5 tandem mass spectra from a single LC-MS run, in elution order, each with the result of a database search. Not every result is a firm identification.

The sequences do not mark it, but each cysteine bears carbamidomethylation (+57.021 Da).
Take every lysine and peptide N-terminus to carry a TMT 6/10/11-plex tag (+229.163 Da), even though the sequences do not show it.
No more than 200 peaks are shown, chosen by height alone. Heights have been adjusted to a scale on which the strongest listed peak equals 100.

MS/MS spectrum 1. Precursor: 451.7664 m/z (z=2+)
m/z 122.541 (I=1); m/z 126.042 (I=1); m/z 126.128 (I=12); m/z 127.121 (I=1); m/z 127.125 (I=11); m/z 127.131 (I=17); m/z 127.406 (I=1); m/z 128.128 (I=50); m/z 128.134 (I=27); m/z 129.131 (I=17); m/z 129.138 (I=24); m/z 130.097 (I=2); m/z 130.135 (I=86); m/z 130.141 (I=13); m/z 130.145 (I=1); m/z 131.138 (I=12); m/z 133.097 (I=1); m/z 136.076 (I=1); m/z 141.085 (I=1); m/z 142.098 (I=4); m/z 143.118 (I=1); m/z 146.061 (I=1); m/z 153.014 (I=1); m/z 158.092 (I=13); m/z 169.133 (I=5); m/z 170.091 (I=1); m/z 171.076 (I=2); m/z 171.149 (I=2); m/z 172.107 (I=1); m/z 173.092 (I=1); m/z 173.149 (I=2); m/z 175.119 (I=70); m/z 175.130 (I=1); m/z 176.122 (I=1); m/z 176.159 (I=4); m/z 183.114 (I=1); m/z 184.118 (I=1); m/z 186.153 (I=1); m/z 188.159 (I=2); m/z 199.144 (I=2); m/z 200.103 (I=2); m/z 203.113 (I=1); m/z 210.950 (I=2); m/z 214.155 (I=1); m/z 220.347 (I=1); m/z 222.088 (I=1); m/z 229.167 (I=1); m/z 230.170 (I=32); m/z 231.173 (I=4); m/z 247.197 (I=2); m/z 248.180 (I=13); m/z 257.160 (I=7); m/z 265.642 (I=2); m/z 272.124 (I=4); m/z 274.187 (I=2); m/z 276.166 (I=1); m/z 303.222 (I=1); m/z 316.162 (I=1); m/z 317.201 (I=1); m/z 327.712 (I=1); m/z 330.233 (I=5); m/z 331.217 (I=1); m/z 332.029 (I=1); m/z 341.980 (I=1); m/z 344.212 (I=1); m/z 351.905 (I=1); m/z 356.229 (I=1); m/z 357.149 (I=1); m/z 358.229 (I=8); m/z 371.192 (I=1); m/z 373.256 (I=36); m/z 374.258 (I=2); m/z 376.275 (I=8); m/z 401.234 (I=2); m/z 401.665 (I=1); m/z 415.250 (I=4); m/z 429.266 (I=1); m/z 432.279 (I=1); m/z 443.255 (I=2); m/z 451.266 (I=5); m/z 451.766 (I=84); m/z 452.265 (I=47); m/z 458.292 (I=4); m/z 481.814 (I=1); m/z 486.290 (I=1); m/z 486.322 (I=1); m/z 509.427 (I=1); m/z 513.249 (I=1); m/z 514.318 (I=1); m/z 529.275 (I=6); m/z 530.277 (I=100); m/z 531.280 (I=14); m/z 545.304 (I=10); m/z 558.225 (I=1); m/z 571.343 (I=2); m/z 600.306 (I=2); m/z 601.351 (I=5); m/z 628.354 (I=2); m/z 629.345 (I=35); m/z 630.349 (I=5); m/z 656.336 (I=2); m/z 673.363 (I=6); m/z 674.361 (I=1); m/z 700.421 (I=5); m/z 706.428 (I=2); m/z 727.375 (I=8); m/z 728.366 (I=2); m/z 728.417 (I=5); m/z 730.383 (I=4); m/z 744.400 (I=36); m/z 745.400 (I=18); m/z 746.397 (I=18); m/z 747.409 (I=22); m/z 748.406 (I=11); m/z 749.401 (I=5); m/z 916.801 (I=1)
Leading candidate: none found

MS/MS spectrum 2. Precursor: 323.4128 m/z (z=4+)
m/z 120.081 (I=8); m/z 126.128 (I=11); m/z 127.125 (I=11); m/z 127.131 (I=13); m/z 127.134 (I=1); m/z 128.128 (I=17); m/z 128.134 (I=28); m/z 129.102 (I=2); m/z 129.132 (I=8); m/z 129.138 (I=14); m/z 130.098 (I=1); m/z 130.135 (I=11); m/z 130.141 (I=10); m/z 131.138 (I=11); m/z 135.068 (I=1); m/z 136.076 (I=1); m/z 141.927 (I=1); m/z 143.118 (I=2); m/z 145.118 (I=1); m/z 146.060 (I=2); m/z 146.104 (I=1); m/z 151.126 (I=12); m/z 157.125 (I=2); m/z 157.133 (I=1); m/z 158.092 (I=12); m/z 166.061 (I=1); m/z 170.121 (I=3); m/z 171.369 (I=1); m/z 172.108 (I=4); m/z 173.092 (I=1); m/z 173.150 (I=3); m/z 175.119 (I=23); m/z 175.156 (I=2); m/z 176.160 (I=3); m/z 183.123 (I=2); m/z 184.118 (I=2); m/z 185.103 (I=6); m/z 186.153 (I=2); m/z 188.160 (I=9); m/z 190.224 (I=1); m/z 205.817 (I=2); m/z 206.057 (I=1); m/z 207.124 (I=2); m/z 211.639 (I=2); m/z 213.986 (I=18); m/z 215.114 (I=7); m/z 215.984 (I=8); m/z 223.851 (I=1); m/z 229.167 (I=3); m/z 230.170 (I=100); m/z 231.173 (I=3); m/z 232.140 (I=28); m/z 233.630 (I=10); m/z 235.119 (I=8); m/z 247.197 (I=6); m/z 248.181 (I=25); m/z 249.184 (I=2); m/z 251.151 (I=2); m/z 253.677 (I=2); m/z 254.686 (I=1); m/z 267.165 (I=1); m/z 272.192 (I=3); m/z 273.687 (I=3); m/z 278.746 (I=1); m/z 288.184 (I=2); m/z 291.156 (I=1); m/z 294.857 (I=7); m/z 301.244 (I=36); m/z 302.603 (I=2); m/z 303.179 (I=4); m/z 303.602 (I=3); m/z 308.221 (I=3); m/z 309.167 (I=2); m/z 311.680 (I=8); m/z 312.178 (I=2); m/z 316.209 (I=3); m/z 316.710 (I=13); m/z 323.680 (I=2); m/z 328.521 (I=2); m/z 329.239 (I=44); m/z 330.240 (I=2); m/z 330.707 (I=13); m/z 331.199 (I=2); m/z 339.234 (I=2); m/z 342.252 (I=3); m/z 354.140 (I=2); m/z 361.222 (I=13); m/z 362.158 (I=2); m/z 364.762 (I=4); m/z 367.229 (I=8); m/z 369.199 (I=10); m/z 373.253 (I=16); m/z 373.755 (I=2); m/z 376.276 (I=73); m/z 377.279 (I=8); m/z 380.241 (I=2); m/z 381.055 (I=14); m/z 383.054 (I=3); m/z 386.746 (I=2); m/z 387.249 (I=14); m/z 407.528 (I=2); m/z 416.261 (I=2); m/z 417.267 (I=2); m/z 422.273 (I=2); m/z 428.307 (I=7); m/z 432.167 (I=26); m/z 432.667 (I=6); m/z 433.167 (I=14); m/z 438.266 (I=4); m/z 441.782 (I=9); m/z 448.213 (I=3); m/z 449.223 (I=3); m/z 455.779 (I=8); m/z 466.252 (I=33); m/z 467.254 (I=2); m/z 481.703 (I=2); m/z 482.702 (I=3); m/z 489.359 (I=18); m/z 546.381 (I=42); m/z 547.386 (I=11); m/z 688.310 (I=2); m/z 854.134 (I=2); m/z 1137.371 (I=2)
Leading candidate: no confident match

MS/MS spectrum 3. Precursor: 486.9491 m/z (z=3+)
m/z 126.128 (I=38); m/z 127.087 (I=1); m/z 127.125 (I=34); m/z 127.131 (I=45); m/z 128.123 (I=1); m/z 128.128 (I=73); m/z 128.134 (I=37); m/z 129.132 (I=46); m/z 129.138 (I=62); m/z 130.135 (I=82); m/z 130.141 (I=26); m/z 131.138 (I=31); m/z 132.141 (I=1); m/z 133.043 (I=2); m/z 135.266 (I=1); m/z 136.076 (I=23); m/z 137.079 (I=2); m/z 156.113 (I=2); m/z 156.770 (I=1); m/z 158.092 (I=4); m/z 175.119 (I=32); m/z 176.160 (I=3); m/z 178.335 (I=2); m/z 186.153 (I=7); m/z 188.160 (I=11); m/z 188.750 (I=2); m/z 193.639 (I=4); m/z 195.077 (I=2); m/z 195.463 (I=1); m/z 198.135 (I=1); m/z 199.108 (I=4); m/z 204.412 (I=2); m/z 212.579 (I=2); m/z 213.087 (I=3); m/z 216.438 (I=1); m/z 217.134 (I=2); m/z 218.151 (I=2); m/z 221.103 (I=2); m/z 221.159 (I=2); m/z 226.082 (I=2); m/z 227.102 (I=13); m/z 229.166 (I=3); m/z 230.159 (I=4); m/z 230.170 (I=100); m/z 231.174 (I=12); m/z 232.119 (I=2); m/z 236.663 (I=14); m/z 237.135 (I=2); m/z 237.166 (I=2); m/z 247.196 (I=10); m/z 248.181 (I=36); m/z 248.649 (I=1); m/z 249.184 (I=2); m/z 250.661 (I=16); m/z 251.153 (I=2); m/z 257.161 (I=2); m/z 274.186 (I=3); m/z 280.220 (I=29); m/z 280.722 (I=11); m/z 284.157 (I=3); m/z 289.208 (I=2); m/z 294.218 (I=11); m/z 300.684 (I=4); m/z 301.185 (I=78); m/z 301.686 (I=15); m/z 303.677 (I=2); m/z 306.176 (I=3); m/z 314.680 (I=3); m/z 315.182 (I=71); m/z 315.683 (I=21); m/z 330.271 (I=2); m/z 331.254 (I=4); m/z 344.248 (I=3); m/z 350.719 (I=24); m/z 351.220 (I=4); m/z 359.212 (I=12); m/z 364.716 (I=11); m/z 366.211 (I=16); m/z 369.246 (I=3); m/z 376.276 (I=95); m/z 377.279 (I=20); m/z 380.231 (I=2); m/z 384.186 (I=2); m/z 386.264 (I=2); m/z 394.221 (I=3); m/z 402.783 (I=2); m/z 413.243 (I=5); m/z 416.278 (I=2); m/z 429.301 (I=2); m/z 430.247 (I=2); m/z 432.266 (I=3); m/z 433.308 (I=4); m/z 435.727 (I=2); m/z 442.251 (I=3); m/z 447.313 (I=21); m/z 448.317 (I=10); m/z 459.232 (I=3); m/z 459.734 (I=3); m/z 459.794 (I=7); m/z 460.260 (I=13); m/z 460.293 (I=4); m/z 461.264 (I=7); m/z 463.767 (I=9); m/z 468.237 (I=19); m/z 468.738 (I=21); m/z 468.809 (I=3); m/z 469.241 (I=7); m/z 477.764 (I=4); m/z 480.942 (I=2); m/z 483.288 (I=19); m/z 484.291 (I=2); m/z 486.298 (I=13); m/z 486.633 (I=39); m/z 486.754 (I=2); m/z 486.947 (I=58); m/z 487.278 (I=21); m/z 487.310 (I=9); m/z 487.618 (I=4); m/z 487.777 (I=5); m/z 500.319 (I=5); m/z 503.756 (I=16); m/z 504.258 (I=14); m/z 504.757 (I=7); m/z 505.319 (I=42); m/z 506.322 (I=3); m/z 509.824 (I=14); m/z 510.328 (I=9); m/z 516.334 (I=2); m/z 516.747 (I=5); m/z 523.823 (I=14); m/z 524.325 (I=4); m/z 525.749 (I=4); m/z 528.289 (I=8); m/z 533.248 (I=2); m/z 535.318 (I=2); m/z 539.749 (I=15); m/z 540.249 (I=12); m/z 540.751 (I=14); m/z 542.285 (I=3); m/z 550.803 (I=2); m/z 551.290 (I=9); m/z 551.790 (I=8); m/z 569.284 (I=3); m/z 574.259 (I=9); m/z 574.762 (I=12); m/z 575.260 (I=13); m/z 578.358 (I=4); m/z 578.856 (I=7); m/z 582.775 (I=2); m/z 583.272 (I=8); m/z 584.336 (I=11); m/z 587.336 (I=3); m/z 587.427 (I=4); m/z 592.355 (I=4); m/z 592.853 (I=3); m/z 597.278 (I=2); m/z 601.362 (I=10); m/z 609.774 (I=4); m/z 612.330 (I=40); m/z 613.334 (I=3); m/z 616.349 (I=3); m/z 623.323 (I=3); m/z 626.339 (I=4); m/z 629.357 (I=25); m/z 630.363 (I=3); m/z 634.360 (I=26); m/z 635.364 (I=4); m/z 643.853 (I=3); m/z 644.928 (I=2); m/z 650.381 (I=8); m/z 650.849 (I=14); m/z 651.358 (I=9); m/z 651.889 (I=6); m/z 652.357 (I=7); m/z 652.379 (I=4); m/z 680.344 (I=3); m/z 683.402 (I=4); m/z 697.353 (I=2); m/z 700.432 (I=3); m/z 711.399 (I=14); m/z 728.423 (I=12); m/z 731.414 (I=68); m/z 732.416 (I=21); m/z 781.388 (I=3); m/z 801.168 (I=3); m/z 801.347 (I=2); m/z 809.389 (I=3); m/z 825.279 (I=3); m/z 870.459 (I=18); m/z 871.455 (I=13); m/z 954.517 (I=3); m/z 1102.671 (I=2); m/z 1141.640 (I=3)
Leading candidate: RDVQVSDRVR (confidence 25%)
Peak identities:
126.128,tag reporter
127.125,tag reporter
127.131,tag reporter
128.123,tag reporter
128.128,tag reporter
128.134,tag reporter
129.132,tag reporter
129.138,tag reporter
130.135,tag reporter
130.141,tag reporter
131.138,tag reporter
132.141,tag reporter isotope
158.092,y1-NH3
175.119,y1
193.639,b1^2+
230.170,tag ion
231.174,tag ion isotope
251.153,b2^2+
257.161,y2-NH3
274.186,y2
300.684,b3^2+
364.716,b4^2+
366.211,y6^2+
480.942,p-H2O^3+
483.288,b2-H2O
484.291,b2-H2O isotope
486.947,p^3+
487.278,p^3+ isotope
528.289,y4-NH3
700.432,a4
711.399,b4-NH3
728.423,b4
731.414,y6
732.416,y6 isotope

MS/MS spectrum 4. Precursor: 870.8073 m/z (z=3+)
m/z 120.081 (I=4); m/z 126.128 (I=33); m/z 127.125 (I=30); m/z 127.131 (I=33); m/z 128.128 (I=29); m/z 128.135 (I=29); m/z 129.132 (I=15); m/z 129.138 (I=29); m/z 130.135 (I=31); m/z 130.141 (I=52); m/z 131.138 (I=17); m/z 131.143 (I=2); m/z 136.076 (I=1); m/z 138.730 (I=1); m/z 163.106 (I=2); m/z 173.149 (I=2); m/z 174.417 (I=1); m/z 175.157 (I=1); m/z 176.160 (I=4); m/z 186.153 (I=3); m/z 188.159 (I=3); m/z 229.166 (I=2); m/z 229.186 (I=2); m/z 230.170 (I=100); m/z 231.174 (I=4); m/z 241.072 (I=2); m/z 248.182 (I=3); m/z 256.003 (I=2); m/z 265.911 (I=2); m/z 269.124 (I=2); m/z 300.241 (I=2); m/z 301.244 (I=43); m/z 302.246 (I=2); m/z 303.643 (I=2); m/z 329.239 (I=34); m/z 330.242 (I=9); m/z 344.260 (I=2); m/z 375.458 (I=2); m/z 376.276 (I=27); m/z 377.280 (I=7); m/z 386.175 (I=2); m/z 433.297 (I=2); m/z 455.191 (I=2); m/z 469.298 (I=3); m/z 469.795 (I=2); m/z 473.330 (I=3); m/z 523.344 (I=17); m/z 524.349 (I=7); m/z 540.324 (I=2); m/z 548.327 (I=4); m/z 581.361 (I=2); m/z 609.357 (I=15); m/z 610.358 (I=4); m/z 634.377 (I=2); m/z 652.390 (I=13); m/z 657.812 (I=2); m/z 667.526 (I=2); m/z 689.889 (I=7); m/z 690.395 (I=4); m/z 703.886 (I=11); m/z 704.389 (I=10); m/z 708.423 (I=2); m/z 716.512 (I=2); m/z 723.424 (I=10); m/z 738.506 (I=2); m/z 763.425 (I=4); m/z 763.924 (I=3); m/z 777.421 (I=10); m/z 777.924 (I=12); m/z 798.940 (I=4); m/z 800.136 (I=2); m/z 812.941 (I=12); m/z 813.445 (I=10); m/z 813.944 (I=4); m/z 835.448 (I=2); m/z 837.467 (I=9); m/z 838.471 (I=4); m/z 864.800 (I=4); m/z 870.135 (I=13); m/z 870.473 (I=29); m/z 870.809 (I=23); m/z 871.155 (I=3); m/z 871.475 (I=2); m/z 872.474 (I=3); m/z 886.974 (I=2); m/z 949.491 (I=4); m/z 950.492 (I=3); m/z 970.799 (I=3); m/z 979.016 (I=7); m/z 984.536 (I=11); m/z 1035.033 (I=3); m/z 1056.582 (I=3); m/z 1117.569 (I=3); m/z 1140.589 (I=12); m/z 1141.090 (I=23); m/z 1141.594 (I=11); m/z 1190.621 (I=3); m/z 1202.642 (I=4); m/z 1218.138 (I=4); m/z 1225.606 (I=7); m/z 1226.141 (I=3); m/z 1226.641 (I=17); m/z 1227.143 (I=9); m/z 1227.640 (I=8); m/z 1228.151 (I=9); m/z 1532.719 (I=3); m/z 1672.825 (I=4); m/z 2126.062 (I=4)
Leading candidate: unknown

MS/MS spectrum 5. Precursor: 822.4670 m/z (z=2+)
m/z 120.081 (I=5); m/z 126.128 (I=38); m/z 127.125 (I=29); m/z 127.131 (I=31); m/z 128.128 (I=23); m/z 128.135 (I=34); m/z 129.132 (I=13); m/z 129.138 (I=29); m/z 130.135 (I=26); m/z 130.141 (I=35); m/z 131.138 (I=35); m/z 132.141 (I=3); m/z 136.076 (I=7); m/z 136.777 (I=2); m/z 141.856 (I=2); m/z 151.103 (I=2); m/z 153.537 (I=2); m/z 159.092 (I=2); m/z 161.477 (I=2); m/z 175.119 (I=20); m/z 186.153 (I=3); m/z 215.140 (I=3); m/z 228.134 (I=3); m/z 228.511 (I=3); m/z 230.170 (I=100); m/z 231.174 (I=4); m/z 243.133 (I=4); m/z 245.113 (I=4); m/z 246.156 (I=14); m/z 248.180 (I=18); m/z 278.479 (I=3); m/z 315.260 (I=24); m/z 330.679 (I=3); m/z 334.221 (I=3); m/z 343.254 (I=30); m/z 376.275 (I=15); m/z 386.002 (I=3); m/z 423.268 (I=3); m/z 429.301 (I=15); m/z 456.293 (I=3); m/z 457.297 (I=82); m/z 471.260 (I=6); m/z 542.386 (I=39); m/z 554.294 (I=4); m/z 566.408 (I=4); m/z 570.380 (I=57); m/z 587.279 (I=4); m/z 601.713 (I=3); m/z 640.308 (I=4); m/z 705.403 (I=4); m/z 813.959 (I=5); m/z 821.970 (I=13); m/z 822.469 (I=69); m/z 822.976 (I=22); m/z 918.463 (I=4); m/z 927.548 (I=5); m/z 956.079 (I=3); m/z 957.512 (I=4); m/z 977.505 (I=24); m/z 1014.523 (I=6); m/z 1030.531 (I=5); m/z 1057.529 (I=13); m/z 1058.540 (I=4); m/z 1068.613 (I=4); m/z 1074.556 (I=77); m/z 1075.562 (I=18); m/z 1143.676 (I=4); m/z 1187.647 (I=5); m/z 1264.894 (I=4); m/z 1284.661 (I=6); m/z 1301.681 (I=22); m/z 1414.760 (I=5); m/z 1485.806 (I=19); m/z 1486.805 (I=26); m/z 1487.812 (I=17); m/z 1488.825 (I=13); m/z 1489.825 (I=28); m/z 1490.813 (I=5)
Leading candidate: LNLPPYLTQEAR (confidence 90%)
Peak identities:
126.128,tag reporter
127.125,tag reporter
127.131,tag reporter
128.128,tag reporter
128.135,tag reporter
129.132,tag reporter
129.138,tag reporter
130.135,tag reporter
130.141,tag reporter
131.138,tag reporter
132.141,tag reporter isotope
136.076,immonium Y
175.119,y1
215.140,internal LT
228.134,internal NL
230.170,tag ion
231.174,tag ion isotope
246.156,y2
315.260,a1
343.254,b1
429.301,a2
457.297,b2
471.260,internal LPPY
542.386,a3
570.380,b3
587.279,y5-NH3
813.959,p-NH3^2+
822.469,p^2+
822.976,p^2+ isotope
927.548,b6
977.505,y8
1057.529,y9-NH3
1058.540,y9-NH3 isotope
1074.556,y9
1075.562,y9 isotope
1187.647,y10
1284.661,y11-NH3
1301.681,y11

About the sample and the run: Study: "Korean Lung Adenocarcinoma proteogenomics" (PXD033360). The sample material stems from Homo sapiens. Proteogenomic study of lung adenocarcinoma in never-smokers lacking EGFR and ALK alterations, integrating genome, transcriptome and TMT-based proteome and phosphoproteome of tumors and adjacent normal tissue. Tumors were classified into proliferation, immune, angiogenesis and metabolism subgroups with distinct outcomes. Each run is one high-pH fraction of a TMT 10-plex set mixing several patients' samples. Conditions of this sample: material: lung tissue; clinical group: never-smoker lung adenocarcinoma without EGFR or ALK alteration; extract: tryptic peptides, high-pH reversed-phase fraction, global proteome; fraction: 12. Proteolysis: trypsin. Instrument: Q Exactive (fragmentation by HCD).